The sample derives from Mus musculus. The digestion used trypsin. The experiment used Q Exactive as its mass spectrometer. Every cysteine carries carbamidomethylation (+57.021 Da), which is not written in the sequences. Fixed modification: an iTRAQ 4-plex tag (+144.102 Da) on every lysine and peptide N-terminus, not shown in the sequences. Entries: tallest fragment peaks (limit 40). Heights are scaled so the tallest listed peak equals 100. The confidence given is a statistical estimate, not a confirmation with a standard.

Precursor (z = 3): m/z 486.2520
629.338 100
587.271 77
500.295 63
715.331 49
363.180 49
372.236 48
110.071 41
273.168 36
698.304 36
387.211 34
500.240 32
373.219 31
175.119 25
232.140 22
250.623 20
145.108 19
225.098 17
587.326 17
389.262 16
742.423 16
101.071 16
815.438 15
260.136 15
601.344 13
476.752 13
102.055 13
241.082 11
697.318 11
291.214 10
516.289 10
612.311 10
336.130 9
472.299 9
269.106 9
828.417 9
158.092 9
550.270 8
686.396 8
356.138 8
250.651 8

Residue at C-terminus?
R (arginine).

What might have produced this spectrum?
QVQEIQSHMGR (very strong)

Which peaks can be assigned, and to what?
y1 = 175.119, y2 = 232.140, y3 = 363.180, y4 = 500.240, y4 2+ = 250.623, y5 = 587.271, y6 = 715.331, y7 = 828.417, b1 = 273.168, b2 = 372.236, b3 = 500.295, b4 = 629.338, b5 = 742.423, y1-NH3 = 158.092, y6-H2O = 697.318, y6-NH3 = 698.304, b4-NH3 = 612.311, a3 = 472.299, a4 = 601.344, SH internal = 225.098, HM internal = 269.106, SHM internal = 356.138, imm. Q = 101.071, imm. E = 102.055, imm. H = 110.071, cleaved tag = 145.108

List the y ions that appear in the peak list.
y1, y2, y3, y4, y5, y6 and y7.

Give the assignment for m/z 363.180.
It is y3 at m/z 363.180: the last 3 residues (MGR), charge 1+.

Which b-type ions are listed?
b1, b2, b3, b4 and b5.